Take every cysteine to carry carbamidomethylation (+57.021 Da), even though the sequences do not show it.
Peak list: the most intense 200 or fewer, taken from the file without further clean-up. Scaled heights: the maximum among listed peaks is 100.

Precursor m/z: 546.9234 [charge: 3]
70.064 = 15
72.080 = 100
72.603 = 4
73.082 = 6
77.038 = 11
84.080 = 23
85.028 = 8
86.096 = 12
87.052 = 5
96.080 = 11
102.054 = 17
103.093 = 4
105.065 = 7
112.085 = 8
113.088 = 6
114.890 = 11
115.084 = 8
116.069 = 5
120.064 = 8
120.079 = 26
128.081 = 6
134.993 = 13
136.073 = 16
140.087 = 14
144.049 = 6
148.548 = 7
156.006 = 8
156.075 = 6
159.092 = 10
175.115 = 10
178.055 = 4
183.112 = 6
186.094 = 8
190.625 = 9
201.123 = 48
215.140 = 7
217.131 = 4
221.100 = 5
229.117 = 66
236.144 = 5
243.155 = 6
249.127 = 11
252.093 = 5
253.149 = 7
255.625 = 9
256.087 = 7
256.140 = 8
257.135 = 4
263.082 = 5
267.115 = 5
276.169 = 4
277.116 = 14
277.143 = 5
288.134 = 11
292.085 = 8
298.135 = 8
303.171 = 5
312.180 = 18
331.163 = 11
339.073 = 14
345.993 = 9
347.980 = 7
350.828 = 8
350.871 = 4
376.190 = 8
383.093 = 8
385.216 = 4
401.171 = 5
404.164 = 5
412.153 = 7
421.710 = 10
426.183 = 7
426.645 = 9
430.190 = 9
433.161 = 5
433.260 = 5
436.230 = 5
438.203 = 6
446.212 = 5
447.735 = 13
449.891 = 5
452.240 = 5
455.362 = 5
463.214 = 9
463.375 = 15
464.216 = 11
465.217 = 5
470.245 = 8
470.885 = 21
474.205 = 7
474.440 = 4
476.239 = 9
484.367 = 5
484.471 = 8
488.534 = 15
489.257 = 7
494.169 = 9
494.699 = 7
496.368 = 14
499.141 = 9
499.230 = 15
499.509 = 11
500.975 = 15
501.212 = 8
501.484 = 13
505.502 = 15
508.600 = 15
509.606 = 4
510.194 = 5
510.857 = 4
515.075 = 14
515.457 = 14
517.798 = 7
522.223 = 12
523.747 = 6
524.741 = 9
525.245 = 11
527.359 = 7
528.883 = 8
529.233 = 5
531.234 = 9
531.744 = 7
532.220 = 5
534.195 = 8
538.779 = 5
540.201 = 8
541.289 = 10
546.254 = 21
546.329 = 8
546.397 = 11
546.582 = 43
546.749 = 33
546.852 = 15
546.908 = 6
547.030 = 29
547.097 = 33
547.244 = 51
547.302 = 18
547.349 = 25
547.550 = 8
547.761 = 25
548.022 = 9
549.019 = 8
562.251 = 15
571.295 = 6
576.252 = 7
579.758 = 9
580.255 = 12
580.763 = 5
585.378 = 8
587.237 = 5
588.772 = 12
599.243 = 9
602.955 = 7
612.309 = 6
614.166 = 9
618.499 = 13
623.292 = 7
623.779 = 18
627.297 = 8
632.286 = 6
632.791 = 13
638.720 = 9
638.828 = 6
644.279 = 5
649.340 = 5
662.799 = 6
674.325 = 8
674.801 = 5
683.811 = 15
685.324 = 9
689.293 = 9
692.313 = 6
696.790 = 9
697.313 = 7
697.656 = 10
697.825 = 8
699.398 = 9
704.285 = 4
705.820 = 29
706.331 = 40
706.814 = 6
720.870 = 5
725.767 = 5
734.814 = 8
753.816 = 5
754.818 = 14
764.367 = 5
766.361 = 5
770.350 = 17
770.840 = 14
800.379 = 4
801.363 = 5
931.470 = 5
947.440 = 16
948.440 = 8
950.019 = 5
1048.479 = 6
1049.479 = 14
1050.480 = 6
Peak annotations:
72.080,immonium V
229.117,b2
201.123,a2
705.820,y12 2+
120.079,immonium F
470.885,y12 3+
623.779,y11-NH3 2+
312.180,y2
770.350,y13 2+
102.054,immonium E
947.440,y8
588.772,y10 2+
580.255,y10-NH3 2+
525.245,y9 2+ iso1
464.216,FSQT internal
579.758,y10-H2O 2+
524.741,y9 2+
685.324,y6
463.214,b4
376.190,b3
470.245,y4
674.325,b6-H2O
112.085,immonium R-NH3
948.440,y8 iso1
623.292,y11-H2O 2+
697.313,y12-NH3 2+
632.286,y11 2+
1048.479,y9
692.313,b6
571.295,y5
73.082,immonium V iso1
465.217,FSQT internal iso1
277.143,y5-H2O 2+
452.240,y4-H2O
Best hit: VEFSQTFDNTGTHR
Est. probability: 99%
Molecular formula: C70H103N21O25
Theoretical neutral mass: 1637.7434 Da
Error: +3.0 ppm
Organism: Haloferax mediterranei
Observed mass: 1637.748 Da

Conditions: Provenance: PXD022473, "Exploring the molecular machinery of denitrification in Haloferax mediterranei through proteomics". Derived from Haloferax mediterranei ATCC 33500. Conditions of this sample: strain: R-4 (ATCC 33500); material: membrane fraction (detergent micelles); genotype: wild type; treatment: anaerobic with 50 mM nitrate (denitrifying); time: 6 days anaerobic incubation; medium: 20% salt water with 0.5% yeast extract; extract: Triton X-100 solubilised membrane proteins; method: reversed-phase peptide LC, positive ESI QTOF, Auto MS/MS. Peptides were produced with trypsin as the protease. Fragmentation type: CID.